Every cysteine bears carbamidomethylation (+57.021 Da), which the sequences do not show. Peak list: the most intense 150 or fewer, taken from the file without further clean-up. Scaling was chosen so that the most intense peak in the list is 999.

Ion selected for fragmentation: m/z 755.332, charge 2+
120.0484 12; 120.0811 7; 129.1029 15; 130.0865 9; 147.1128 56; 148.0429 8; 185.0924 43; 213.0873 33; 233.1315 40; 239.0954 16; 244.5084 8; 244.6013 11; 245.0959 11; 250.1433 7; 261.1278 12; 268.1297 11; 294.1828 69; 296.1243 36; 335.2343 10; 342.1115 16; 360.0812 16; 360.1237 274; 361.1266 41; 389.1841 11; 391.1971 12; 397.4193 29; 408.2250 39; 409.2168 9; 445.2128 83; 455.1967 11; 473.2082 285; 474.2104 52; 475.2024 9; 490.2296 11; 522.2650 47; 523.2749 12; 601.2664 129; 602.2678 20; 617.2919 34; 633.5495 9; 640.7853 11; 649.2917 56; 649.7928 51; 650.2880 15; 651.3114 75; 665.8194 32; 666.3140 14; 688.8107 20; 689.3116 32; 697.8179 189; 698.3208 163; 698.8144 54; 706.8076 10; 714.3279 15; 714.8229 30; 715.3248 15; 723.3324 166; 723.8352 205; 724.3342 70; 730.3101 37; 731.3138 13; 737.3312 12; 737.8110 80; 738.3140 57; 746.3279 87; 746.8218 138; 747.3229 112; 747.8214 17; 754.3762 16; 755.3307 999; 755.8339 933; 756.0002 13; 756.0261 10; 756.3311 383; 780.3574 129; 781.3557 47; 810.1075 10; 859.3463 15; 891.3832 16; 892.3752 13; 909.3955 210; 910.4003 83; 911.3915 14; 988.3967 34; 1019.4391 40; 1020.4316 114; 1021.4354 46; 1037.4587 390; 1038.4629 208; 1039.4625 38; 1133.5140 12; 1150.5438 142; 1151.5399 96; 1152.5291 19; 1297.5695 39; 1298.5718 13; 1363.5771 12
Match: DPM[+15.9949]IQEEENNFK (prob. 99%)
Modifications: oxidation on M3
Chemical formula: C63H96N16O25S
Intensity explained: 92%
Species: Homo sapiens
Observed mass: 1508.649 Da
Peak labels:
120.0811 → imm F
129.1029 → y1-H2O
130.0865 → y1-NH3
147.1128 → y1
185.0924 → a2
213.0873 → b2
233.1315 → internal-M[+15.9949]I-CO
245.0959 → internal-PM[+15.9949]
261.1278 → internal-M[+15.9949]I
294.1828 → y2
296.1243 → b3-CH4SO
342.1115 → b3-H2O
360.1237 → b3
361.1266 → b3 13C
389.1841 → internal-M[+15.9949]IQ
391.1971 → y3-NH3
408.2250 → y3
445.2128 → a4
455.1967 → y7++
473.2082 → b4
474.2104 → b4 13C
522.2650 → y4
601.2664 → b5
602.2678 → b5 13C
617.2919 → y10-CH4SO++
640.7853 → y10-NH3++
649.2917 → y10++
649.7928 → y10++ 13C
651.3114 → y5
665.8194 → y11-CH4SO++
666.3140 → b6-CH4SO
688.8107 → y11-H2O++
689.3116 → y11-NH3++
697.8179 → y11++
698.3208 → y11++ 13C
723.3324 → p-CH4SO++
723.8352 → p-CH4SO++ 13C
724.3342 → p-CH4SO++ 13C2
730.3101 → b6
731.3138 → b6 13C
746.3279 → p-H2O++
746.8218 → p-NH3++
747.3229 → p-NH3++ 13C
747.8214 → p-NH3++ 13C2
755.3307 → p++
755.8339 → p++ 13C
756.3311 → p++ 13C2
780.3574 → y6
781.3557 → y6 13C
859.3463 → b7
891.3832 → y7-H2O
892.3752 → y7-NH3
909.3955 → y7
910.4003 → y7 13C
988.3967 → b8
1019.4391 → y8-H2O
1020.4316 → y8-NH3
1021.4354 → y8-NH3 13C
1037.4587 → y8
1038.4629 → y8 13C
1039.4625 → y8 13C2
1133.5140 → y9-NH3
1150.5438 → y9
1151.5399 → y9 13C
1297.5695 → y10
1298.5718 → y10 13C

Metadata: The origin of the sample is Homo sapiens. Proteolysis was carried out with trypsin. Fragment ions were generated by HCD.